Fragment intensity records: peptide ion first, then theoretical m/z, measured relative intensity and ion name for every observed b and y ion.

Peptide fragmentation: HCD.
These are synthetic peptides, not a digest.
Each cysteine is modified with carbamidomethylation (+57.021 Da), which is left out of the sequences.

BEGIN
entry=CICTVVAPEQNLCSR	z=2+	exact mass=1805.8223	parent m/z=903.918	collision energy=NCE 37
Product m/z & RelativeIntensity & ion \\
175.119 & 53 & y1 \\
262.151 & 39 & y2 \\
274.122 & 384 & b2 \\
422.182 & 59 & y3 \\
434.153 & 185 & b3 \\
502.235 & 22 & y8²⁺ \\
535.200 & 70 & b4 \\
535.266 & 28 & y4 \\
634.269 & 21 & b5 \\
649.309 & 55 & y5 \\
777.367 & 159 & y6 \\
906.410 & 34 & y7 \\
1003.463 & 999 & y8 \\
1074.500 & 750 & y9 \\
1173.568 & 775 & y10 \\
1272.636 & 166 & y11 \\
1373.684 & 148 & y12 \\
1533.715 & 119 & y13 \\
END

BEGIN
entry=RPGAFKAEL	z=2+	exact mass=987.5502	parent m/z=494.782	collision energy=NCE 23
Product m/z & RelativeIntensity & ion \\
132.102 & 32 & y1 \\
254.161 & 26 & b2 \\
261.145 & 86 & y2 \\
332.182 & 86 & y3 \\
364.714 & 105 & b7²⁺ \\
382.220 & 35 & b4 \\
429.235 & 999 & b8²⁺ \\
529.288 & 111 & b5 \\
657.383 & 317 & b6 \\
728.420 & 322 & b7 \\
832.456 & 93 & y8 \\
857.463 & 39 & b8 \\
END

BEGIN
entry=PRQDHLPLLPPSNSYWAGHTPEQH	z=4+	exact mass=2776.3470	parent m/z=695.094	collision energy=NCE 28
Product m/z & RelativeIntensity & ion \\
156.077 & 256 & y1 \\
212.107 & 22 & b5³⁺ \\
269.124 & 15 & y7³⁺ \\
284.135 & 45 & y2 \\
317.656 & 187 & b5²⁺ \\
374.198 & 340 & b6²⁺ \\
403.183 & 17 & y7²⁺ \\
422.725 & 294 & b7²⁺ \\
438.702 & 17 & y8²⁺ \\
479.267 & 634 & b8²⁺ \\
497.247 & 104 & b4 \\
510.231 & 260 & y4 \\
531.741 & 14 & y9²⁺ \\
535.809 & 231 & b9²⁺ \\
537.571 & 33 & y14³⁺ \\
569.922 & 408 & y15³⁺ \\
584.335 & 29 & b10²⁺ \\
611.278 & 94 & y5 \\
634.306 & 250 & b5 \\
645.311 & 19 & y17³⁺ \\
677.346 & 53 & b18³⁺ \\
677.662 & 30 & y18³⁺ \\
713.810 & 23 & y12²⁺ \\
747.390 & 540 & b6 \\
757.326 & 32 & y13²⁺ \\
805.359 & 72 & y7 \\
805.853 & 151 & y14²⁺ \\
844.442 & 32 & b7 \\
854.379 & 999 & y15²⁺ \\
876.396 & 66 & y8 \\
910.921 & 70 & y16²⁺ \\
951.487 & 20 & b16²⁺ \\
957.526 & 58 & b8 \\
1015.990 & 56 & y18²⁺ \\
1062.475 & 36 & y9 \\
1070.611 & 197 & b9 \\
1610.698 & 16 & y14 \\
END

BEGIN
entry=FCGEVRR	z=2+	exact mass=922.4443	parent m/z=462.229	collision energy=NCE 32
Product m/z & RelativeIntensity & ion \\
175.119 & 999 & y1 \\
308.106 & 249 & b2 \\
308.680 & 168 & y5²⁺ \\
365.128 & 58 & b3 \\
388.695 & 999 & y6²⁺ \\
430.288 & 183 & y3 \\
494.170 & 69 & b4 \\
616.353 & 484 & y5 \\
749.340 & 296 & b6 \\
776.383 & 266 & y6 \\
END

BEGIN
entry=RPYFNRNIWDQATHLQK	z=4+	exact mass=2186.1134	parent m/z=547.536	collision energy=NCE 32
Product m/z & RelativeIntensity & ion \\
147.113 & 240 & y1 \\
254.161 & 35 & b2 \\
263.161 & 91 & y4²⁺ \\
275.171 & 59 & y2 \\
313.685 & 67 & y5²⁺ \\
349.203 & 27 & y6²⁺ \\
388.255 & 125 & y3 \\
413.233 & 34 & y7²⁺ \\
416.553 & 20 & b9³⁺ \\
417.224 & 38 & b3 \\
417.722 & 54 & b6²⁺ \\
470.746 & 34 & y8²⁺ \\
474.744 & 160 & b7²⁺ \\
525.314 & 190 & y4 \\
531.286 & 478 & b8²⁺ \\
541.950 & 80 & y13³⁺ \\
554.943 & 24 & b13³⁺ \\
563.786 & 18 & y9²⁺ \\
564.293 & 40 & b4 \\
600.629 & 117 & b14³⁺ \\
624.325 & 172 & b9²⁺ \\
626.362 & 259 & y5 \\
638.324 & 74 & b15³⁺ \\
677.349 & 25 & y11²⁺ \\
678.336 & 61 & b5 \\
681.010 & 112 & b16³⁺ \\
681.839 & 999 & b10²⁺ \\
697.399 & 179 & y6 \\
745.868 & 296 & b11²⁺ \\
755.400 & 17 & y12²⁺ \\
781.387 & 132 & b12²⁺ \\
825.458 & 37 & y7 \\
831.910 & 126 & b13²⁺ \\
834.437 & 16 & b6 \\
900.440 & 65 & b14²⁺ \\
940.485 & 35 & y8 \\
956.982 & 19 & b15²⁺ \\
END

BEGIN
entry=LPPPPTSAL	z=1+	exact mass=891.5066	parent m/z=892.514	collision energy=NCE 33
Product m/z & RelativeIntensity & ion \\
132.102 & 3 & y1 \\
203.139 & 7 & y2 \\
211.144 & 139 & b2 \\
290.171 & 9 & y3 \\
308.197 & 90 & b3 \\
391.219 & 9 & y4 \\
405.250 & 46 & b4 \\
488.271 & 117 & y5 \\
502.302 & 2 & b5 \\
585.324 & 894 & y6 \\
603.350 & 4 & b6 \\
682.377 & 999 & y7 \\
690.382 & 7 & b7 \\
761.419 & 33 & b8 \\
779.430 & 548 & y8 \\
END

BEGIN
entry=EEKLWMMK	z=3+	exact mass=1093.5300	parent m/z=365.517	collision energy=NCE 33
Product m/z & RelativeIntensity & ion \\
147.113 & 999 & y1 \\
205.101 & 124 & y3²⁺ \\
278.153 & 524 & y2 \\
409.194 & 279 & y3 \\
409.199 & 279 & b6²⁺ \\
595.273 & 68 & y4 \\
708.357 & 39 & y5 \\
END

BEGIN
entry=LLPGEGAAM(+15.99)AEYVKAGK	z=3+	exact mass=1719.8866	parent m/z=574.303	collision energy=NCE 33
Product m/z & RelativeIntensity & ion \\
147.113 & 336 & y1 \\
204.134 & 192 & y2 \\
227.175 & 267 & b2 \\
275.171 & 290 & y3 \\
333.203 & 112 & y6²⁺ \\
397.724 & 45 & y7²⁺ \\
403.266 & 230 & y4 \\
433.243 & 101 & y8²⁺ \\
502.335 & 225 & y5 \\
506.760 & 77 & y9²⁺ \\
542.279 & 119 & y10²⁺ \\
577.797 & 85 & y11²⁺ \\
606.308 & 158 & y12²⁺ \\
665.398 & 380 & y6 \\
699.340 & 303 & y14²⁺ \\
747.867 & 999 & y15²⁺ \\
794.441 & 232 & y7 \\
804.409 & 66 & y16²⁺ \\
865.478 & 318 & y8 \\
1083.550 & 70 & y10 \\
1154.587 & 63 & y11 \\
END

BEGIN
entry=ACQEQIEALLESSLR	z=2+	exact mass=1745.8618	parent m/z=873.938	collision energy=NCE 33
Product m/z & RelativeIntensity & ion \\
175.119 & 111 & y1 \\
232.075 & 316 & b2 \\
288.203 & 48 & y2 \\
360.134 & 201 & b3 \\
375.235 & 76 & y3 \\
462.267 & 294 & y4 \\
489.176 & 188 & b4 \\
591.310 & 330 & y5 \\
617.235 & 110 & b5 \\
704.394 & 410 & y6 \\
730.319 & 79 & b6 \\
817.478 & 326 & y7 \\
859.361 & 24 & b7 \\
888.515 & 482 & y8 \\
930.399 & 33 & b8 \\
1017.557 & 999 & y9 \\
1043.483 & 25 & b9 \\
1130.642 & 555 & y10 \\
1258.700 & 361 & y11 \\
1387.743 & 277 & y12 \\
1515.801 & 129 & y13 \\
END

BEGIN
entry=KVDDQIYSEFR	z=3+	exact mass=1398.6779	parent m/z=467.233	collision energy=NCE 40
Product m/z & RelativeIntensity & ion \\
175.119 & 891 & y1 \\
228.171 & 65 & b2 \\
322.187 & 874 & y2 \\
343.198 & 305 & b3 \\
451.230 & 188 & y3 \\
458.225 & 209 & b4 \\
538.262 & 999 & y4 \\
586.283 & 236 & b5 \\
699.367 & 99 & b6 \\
701.325 & 764 & y5 \\
814.409 & 37 & y6 \\
END

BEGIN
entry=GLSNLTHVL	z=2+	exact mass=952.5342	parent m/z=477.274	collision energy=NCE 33
Product m/z & RelativeIntensity & ion \\
132.102 & 698 & y1 \\
171.113 & 654 & b2 \\
231.170 & 154 & y2 \\
258.145 & 86 & b3 \\
368.229 & 776 & y3 \\
392.222 & 168 & y7²⁺ \\
469.277 & 633 & y4 \\
582.361 & 315 & y5 \\
696.404 & 255 & y6 \\
783.436 & 999 & y7 \\
822.447 & 112 & b8 \\
END

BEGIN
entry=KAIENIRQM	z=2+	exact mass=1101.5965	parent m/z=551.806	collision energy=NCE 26
Product m/z & RelativeIntensity & ion \\
150.058 & 36 & y1 \\
200.139 & 237 & b2 \\
278.117 & 54 & y2 \\
313.223 & 189 & b3 \\
413.251 & 37 & b7²⁺ \\
434.218 & 186 & y3 \\
442.266 & 121 & b4 \\
452.239 & 33 & y7²⁺ \\
477.280 & 159 & b8²⁺ \\
487.758 & 15 & y8²⁺ \\
547.302 & 131 & y4 \\
556.309 & 33 & b5 \\
661.345 & 383 & y5 \\
669.393 & 85 & b6 \\
790.388 & 628 & y6 \\
825.494 & 69 & b7 \\
903.472 & 929 & y7 \\
974.509 & 999 & y8 \\
END

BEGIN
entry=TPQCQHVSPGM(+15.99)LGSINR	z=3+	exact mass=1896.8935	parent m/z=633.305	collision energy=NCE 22
Product m/z & RelativeIntensity & ion \\
175.119 & 11 & y1 \\
199.108 & 79 & b2 \\
289.162 & 22 & y2 \\
327.166 & 15 & b3 \\
330.195 & 14 & y6²⁺ \\
376.661 & 106 & b6²⁺ \\
402.246 & 18 & y3 \\
403.713 & 27 & y7²⁺ \\
426.195 & 220 & b7²⁺ \\
432.224 & 8 & y8²⁺ \\
469.711 & 473 & b8²⁺ \\
480.750 & 999 & y9²⁺ \\
487.197 & 24 & b4 \\
489.278 & 49 & y4 \\
518.237 & 53 & b9²⁺ \\
524.266 & 315 & y10²⁺ \\
546.299 & 336 & y5 \\
546.748 & 64 & b10²⁺ \\
573.800 & 36 & y11²⁺ \\
615.255 & 51 & b5 \\
620.266 & 255 & b11²⁺ \\
642.330 & 39 & y12²⁺ \\
659.383 & 184 & y6 \\
676.808 & 186 & b12²⁺ \\
705.319 & 27 & b13²⁺ \\
706.359 & 28 & y13²⁺ \\
748.835 & 15 & b14²⁺ \\
752.314 & 88 & b6 \\
786.375 & 118 & y14²⁺ \\
806.419 & 44 & y7 \\
850.404 & 156 & y15²⁺ \\
851.383 & 181 & b7 \\
862.398 & 24 & b16²⁺ \\
863.440 & 53 & y8 \\
898.930 & 34 & y16²⁺ \\
938.415 & 294 & b8 \\
960.493 & 267 & y9 \\
1047.525 & 148 & y10 \\
1092.489 & 13 & b10 \\
1146.594 & 10 & y11 \\
1239.525 & 10 & b11 \\
END

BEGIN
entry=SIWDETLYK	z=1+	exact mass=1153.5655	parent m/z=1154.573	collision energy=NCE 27
Product m/z & RelativeIntensity & ion \\
147.113 & 49 & y1 \\
201.123 & 72 & b2 \\
310.176 & 233 & y2 \\
387.203 & 148 & b3 \\
423.260 & 570 & y3 \\
502.230 & 224 & b4 \\
524.308 & 999 & y4 \\
631.272 & 326 & b5 \\
653.350 & 934 & y5 \\
732.320 & 963 & b6 \\
768.377 & 519 & y6 \\
845.404 & 595 & b7 \\
954.457 & 773 & y7 \\
1008.467 & 476 & b8 \\
END